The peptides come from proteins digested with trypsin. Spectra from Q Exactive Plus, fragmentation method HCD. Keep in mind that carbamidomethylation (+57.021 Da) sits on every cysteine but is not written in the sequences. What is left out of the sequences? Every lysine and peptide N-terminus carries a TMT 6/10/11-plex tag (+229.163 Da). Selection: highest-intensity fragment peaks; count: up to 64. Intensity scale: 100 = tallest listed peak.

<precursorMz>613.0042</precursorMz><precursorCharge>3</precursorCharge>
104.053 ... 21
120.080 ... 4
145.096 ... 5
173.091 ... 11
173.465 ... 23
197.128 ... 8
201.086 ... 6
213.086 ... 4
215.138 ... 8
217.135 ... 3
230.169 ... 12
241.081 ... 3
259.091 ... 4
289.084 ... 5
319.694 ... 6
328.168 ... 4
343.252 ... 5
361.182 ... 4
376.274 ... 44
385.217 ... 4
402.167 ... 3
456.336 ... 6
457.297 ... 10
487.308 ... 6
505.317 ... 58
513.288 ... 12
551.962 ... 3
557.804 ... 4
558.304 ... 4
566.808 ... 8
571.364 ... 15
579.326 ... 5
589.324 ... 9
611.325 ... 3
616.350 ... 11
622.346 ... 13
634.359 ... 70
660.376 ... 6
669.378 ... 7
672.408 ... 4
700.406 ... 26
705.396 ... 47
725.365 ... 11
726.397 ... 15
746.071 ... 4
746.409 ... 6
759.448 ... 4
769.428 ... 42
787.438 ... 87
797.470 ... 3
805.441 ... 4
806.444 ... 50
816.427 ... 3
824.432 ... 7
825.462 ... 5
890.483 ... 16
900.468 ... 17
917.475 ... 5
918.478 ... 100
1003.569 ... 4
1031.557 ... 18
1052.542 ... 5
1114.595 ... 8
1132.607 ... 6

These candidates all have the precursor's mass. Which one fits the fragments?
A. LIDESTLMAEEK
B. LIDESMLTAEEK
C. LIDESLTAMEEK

LIDESMLTAEEK, labeled B. Count the b and y ions that match: 10 for A, 13 for B and 8 for C.

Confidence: near certain, 99%
Interpreted peaks:
* 104.053 = Imm-M
* 145.096 = internal TA-CO
* 173.091 = internal TA
* 197.128 = internal LT-H2O
* 201.086 = internal AE
* 215.138 = internal LT
* 230.169 = whole tag
* 241.081 = internal EE-H2O
* 259.091 = internal EE
* 343.252 = b1
* 376.274 = y1
* 456.336 = b2
* 487.308 = y2-H2O
* 505.317 = y2
* 571.364 = b3
* 616.350 = y3-H2O
* 634.359 = y3
* 672.408 = a4
* 700.406 = b4
* 705.396 = y4
* 769.428 = b5-H2O
* 787.438 = b5
* 806.444 = y5
* 890.483 = a6
* 900.468 = b6-H2O
* 918.478 = b6
* 1003.569 = a7
* 1031.557 = b7
* 1114.595 = b8-H2O
* 1132.607 = b8